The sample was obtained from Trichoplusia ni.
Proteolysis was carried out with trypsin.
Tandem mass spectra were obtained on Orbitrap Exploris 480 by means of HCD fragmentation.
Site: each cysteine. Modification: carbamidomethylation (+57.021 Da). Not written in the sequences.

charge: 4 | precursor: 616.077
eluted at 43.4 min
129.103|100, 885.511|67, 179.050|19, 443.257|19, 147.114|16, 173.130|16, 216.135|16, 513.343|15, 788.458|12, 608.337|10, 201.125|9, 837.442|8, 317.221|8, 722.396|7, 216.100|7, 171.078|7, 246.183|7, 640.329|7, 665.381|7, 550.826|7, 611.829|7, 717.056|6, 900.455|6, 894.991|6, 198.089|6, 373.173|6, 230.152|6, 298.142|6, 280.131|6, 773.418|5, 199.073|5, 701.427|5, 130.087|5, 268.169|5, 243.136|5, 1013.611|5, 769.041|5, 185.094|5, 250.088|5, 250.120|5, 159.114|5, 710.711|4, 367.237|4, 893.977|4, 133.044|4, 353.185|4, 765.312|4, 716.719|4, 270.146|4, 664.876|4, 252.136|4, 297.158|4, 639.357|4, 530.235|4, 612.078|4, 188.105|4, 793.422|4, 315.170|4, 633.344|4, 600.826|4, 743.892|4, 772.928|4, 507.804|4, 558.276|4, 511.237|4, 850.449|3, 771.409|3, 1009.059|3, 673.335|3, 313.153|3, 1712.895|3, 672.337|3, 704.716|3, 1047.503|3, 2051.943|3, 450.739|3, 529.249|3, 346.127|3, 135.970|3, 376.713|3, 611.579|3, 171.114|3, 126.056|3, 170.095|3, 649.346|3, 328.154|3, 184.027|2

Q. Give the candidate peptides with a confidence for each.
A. QSVMTKLETDLDSKPSSTPVAVK
Conf.: 0.99
Lower-ranked matches: none

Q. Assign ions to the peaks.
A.
147.114: y1
246.183: y2
317.221: y3
159.114: y3++
513.343: y5
701.427: y7
788.458: y8
885.511: y9
443.257: y9++
1013.611: y10
550.826: y11++
608.337: y12++
664.876: y13++
722.396: y14++
772.928: y15++
837.442: y16++
893.977: y17++
216.100: b2
315.170: b3
129.103: y1-H2O
130.087: y1-NH3
198.089: b2-H2O
199.073: b2-NH3
297.158: b3-H2O
298.142: b3-NH3
529.249: b5-H2O
530.235: b5-NH3
771.409: b7-NH3
900.455: b8-NH3
558.276: b10-H2O++
672.337: b12-H2O++
188.105: a2
611.579: parent-H2O++++
611.829: parent-NH3++++
171.114: internal VA
185.094: internal PS
216.135: internal SK
230.152: internal TK
243.136: internal LE
268.169: internal PVA
346.127: internal ETD
367.237: internal PVAV
373.173: internal PSST
612.078: parent-NH3++++ M+1

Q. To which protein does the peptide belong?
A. Protein tramtrack, beta isoform-like isoform X9 (LOC113508048, A0A7E5X0X9), residues 144 to 166.